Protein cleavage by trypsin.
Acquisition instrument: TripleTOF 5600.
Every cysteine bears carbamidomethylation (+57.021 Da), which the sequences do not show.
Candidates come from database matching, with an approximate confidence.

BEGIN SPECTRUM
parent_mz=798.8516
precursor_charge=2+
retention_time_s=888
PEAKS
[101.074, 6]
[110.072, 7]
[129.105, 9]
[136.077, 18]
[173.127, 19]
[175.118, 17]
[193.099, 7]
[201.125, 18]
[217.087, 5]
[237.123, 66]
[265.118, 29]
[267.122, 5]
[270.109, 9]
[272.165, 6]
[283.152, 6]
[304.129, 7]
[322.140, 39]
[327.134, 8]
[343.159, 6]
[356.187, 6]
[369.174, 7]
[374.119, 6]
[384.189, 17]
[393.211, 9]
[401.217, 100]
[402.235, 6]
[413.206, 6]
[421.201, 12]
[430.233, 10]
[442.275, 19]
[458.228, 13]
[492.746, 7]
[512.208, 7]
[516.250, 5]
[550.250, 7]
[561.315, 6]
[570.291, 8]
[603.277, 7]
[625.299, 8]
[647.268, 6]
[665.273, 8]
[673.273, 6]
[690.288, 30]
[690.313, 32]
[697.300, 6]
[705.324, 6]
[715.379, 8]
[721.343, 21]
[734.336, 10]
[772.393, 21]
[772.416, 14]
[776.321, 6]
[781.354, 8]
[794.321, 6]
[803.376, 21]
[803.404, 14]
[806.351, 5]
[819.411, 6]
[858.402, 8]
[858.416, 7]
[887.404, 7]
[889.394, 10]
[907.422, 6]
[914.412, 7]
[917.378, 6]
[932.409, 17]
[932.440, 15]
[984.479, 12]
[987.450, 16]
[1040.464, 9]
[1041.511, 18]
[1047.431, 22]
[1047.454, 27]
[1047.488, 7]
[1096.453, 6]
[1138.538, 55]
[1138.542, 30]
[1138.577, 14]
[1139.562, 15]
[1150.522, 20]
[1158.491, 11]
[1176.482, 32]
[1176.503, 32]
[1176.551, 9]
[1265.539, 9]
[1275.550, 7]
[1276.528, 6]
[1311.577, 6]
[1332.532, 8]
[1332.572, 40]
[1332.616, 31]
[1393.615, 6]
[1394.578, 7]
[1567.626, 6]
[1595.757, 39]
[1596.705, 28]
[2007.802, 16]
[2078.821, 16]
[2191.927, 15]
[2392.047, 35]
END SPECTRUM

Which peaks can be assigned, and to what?
- 175.118: y1 +R
- 401.217: y3 +PE
- 516.250: y4 +D
- 603.277: y5 +S
- 690.313: y6 +S
- 803.376: y7 +I
- 932.440: y8 +E
- 1047.454: y9 +D
- 1176.503: y10 +E
- 1275.550: y11 +V
- 1332.572: y12 +G
- 265.118: b2 +TY
- 322.140: b3 +G
- 421.201: b4 +V
- 550.250: b5 +E
- 665.273: b6 +D
- 794.321: b7 +E
- 907.422: b8 +I
- 384.189: y3-NH3
- 673.273: y6-NH3
- 914.412: y8-H2O
- 1158.491: y10-H2O
- 304.129: b3-H2O
- 647.268: b6-H2O
- 776.321: b7-H2O
- 889.394: b8-H2O
- 237.123: a2
- 393.211: a4
- 1596.705: prec
- 374.119: int EDE
- 136.077: imm(Y)

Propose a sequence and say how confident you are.
1. TYGVEDEISSDPER - near certain, 99%
Probable second peptide in the scan: GETGLPGPDGGSEPGLR [z=2] - y4 442.275, b5 458.228, y7 715.379, y8 772.393, y10 984.479, y12 1138.542